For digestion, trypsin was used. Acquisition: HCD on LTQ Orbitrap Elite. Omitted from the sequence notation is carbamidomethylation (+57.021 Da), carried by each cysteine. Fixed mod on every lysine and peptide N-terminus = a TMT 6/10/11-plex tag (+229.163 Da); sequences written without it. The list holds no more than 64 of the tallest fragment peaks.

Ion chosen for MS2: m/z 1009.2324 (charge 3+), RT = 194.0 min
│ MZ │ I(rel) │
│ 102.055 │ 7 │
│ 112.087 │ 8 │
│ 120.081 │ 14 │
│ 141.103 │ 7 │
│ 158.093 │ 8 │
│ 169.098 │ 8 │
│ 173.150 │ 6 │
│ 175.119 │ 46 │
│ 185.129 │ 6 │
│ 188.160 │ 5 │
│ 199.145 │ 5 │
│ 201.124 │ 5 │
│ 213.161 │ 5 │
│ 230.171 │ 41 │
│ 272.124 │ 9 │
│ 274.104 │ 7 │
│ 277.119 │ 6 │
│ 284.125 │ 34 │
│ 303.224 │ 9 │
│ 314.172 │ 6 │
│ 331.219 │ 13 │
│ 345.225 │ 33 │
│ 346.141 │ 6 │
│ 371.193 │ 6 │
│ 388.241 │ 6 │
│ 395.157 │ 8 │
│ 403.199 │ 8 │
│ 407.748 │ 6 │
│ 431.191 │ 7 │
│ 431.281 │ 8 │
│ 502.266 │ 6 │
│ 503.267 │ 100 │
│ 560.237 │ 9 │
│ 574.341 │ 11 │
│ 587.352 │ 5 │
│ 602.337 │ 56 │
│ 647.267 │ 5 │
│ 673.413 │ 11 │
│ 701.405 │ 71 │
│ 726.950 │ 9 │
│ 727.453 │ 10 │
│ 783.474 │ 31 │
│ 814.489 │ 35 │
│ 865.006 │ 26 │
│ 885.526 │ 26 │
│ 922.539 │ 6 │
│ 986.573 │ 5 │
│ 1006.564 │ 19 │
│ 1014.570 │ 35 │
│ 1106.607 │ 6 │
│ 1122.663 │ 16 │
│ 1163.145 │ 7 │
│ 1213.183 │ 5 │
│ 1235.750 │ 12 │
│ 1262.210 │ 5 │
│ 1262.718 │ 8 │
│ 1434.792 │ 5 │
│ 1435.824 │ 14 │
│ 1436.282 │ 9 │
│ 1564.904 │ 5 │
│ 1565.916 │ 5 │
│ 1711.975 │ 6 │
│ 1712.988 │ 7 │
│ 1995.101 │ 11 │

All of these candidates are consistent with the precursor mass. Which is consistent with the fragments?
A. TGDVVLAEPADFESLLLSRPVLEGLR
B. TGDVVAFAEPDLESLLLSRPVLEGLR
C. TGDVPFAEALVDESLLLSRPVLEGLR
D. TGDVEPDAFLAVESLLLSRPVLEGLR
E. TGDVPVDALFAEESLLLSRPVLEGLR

A fits best. b and y ions matched to peaks: 18 for A, 12 for B, 10 for C, 10 for D and 10 for E.

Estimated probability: 99%
Peak annotations:
102.055  imm. E
112.087  imm. R-NH3
120.081  imm. F
141.103  internal-PA-CO
158.093  y1-NH3+
169.098  internal-PA
175.119  y1+
185.129  internal-LA
199.145  internal-VV
201.124  internal-SL
213.161  internal-VL
230.171  tag ion
272.124  internal-GDV
277.119  internal-FE
284.125  internal-PAD
303.224  a1+
314.172  internal-DVV
331.219  b1+
345.225  y3+
371.193  internal-GDVV
388.241  b2+
431.191  internal-PADF
503.267  b3+
560.237  internal-PADFE
574.341  a4+
587.352  y5+
602.337  b4+
647.267  internal-PADFES
673.413  a5+
701.405  b5+
726.950  y13++
727.453  y13++ 13C
783.474  y7+
814.489  b6+
865.006  y15++
885.526  b7+
986.573  a8+
1006.564  y18++
1014.570  b8+
1106.607  y20++
1122.663  y10-NH3+
1163.145  y21++
1235.750  y11-NH3+
1262.210  y23++
1262.718  y23++ 13C
1564.904  y14-NH3+
1565.916  y14-NH3+ 13C
1711.975  y15-NH3+
1712.988  y15-NH3+ 13C
1995.101  y18-NH3+